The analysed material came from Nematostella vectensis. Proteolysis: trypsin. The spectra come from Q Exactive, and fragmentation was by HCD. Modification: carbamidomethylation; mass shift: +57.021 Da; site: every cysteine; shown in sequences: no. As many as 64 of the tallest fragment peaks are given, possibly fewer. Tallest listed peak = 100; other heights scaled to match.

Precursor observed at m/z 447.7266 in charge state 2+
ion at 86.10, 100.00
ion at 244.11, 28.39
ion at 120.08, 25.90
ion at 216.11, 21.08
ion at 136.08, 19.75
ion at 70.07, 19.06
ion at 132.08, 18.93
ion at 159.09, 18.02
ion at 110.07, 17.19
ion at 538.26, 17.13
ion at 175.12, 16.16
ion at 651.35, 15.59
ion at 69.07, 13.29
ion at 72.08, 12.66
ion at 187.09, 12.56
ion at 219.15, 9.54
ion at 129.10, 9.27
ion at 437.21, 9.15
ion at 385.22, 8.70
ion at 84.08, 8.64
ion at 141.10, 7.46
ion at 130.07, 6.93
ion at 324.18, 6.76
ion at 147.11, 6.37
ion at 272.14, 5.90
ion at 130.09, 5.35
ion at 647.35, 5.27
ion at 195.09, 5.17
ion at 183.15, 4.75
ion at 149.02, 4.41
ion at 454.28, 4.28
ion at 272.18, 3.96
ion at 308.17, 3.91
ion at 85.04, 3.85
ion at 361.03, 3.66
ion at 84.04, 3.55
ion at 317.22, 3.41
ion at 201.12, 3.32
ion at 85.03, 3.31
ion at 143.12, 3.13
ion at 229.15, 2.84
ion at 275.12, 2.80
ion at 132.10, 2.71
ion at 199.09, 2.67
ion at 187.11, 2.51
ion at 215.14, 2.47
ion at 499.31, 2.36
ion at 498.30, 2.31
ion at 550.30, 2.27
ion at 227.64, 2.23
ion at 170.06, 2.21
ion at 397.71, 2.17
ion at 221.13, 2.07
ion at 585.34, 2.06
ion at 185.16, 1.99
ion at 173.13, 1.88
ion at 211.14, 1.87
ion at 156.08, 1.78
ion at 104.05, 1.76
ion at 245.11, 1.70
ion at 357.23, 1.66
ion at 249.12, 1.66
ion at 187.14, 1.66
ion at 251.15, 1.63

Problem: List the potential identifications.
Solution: GWITFDR [90%]

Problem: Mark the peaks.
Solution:
86.10: imm. L/I
120.08: imm. F
159.09: imm. W
175.12: y1
187.14: internal IT-CO
215.14: internal IT
216.11: a2
244.11: b2
272.14: y2-H2O
437.21: y3
538.26: y4
651.35: y5